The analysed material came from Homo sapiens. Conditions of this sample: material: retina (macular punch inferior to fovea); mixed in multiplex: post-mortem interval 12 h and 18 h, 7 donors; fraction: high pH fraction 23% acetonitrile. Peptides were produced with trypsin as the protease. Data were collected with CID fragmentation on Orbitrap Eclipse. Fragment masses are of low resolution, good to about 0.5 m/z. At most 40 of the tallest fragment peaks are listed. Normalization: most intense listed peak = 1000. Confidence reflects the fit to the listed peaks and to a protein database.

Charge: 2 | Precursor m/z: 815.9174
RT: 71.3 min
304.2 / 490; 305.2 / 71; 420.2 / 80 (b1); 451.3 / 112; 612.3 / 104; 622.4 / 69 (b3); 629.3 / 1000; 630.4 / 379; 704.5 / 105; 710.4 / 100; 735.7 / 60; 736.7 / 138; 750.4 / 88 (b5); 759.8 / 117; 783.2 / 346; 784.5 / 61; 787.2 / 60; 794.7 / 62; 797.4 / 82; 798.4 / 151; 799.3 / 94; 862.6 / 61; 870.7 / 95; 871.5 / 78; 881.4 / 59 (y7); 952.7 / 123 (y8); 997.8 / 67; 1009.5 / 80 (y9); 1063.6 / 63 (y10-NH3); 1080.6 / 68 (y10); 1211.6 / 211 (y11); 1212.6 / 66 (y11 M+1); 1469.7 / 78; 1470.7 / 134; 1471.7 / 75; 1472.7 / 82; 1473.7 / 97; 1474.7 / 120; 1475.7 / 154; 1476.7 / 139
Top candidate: [+304.2071]-DMAGAAMYELVR
Confidence in the match: 0.80
Observed mass: 1629.820 Da